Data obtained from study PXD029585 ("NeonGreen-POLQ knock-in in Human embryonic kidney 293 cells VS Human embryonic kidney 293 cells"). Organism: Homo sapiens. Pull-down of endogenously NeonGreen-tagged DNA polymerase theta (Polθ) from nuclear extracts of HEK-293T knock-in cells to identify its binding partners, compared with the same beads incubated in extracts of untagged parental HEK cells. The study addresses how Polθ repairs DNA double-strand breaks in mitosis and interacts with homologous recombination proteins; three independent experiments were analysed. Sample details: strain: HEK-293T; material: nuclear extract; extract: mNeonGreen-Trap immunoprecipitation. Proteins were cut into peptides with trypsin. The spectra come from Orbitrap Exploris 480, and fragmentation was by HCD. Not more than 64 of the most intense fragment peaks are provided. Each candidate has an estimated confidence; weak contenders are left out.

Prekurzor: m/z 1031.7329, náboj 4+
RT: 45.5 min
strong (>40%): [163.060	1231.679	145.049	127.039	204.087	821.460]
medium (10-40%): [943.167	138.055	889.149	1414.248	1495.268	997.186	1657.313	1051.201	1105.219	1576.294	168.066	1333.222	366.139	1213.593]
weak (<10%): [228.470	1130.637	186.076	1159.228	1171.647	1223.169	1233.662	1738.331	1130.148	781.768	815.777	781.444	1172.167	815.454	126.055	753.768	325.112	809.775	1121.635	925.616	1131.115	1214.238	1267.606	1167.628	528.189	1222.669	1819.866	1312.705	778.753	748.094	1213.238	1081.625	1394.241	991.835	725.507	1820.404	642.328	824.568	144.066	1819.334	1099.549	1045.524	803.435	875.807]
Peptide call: WDRIAPASN[Glycan:HexNAc2Hex9]VSHTVVLRPLK
Estimated confidence: 0.90
Modified residues: an N-glycan of composition HexNAc2Hex9 on N9 | Chemical formula: C172H283N33O82 | Measured neutral mass: 4122.902 Da | Residues whose order the peaks leave open: W1-A5, P6-H12, V15-K20
Fragment matches:
y6 725.507
y7 +V 824.568
y8 +T 925.616
b5 642.328
ox HexNAc fragment 138.055
ox HexNAc fragment 144.066
ox HexNAc-2H2O 168.066
ox HexNAc-H2O 186.076
ox HexNAc 204.087
ox HexHexNAc 366.139
ox Hex2HexNAc 528.189
Y0 3+ 753.768
Y1 3+ 821.460
Y2 3+ 889.149
Y3 3+ 943.167
Y4 3+ 997.186
Y5 3+ 1051.201
Y0 2+ 1130.148
Y1 2+ 1231.679
Y2 2+ 1333.222
Y3 2+ 1414.248
Y4 2+ 1495.268
Y5 2+ 1576.294